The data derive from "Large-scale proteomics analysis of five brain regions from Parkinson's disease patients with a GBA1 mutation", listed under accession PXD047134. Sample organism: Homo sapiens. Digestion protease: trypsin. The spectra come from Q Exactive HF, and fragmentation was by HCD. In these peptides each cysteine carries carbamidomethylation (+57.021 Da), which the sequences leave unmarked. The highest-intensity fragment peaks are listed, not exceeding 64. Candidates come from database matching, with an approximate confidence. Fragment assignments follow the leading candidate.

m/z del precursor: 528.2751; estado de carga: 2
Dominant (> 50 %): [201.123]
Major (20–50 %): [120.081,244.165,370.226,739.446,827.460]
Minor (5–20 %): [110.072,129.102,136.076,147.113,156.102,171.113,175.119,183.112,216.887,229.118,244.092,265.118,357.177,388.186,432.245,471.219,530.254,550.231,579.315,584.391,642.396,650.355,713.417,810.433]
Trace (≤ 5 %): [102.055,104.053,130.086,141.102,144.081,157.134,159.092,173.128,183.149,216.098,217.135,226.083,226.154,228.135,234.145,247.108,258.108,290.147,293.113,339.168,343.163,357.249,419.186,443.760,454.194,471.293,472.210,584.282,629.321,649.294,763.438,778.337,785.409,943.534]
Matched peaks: 147.113 = y1 +K, 234.145 = y2 +S, 432.245 = y4 +PT, 579.315 = y5 +F, 650.355 = y6 +A, 763.438 = y7 +L, 293.113 = b2 +EY, 129.102 = y1-H2O, 130.086 = y1-NH3, 388.186 = b3-H2O, 102.055 = a1, 265.118 = a2, 120.081 = imm F, 136.076 = imm Y
Suggested sequence: EYLAFPTSK
Certainty: near certain, 99%
Mods: none | Molecular formula: C50H74N10O15 | Mass error: +2.0 ppm | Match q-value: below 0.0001 | Protein: Sphingomyelin phosphodiesterase 3 (SMPD3, Q9NY59) | Observed mass: 1054.536 Da | Order not fixed by the main ion series: E1-Y2, P6-T7
Likely interfering peptide: DINELNLPK (2+, m/z 528.29): 229.118 = b2, 244.165 = y2, 343.163 = b3, 357.249 = y3, 471.293 = y4, 713.417 = y6, 827.460 = y7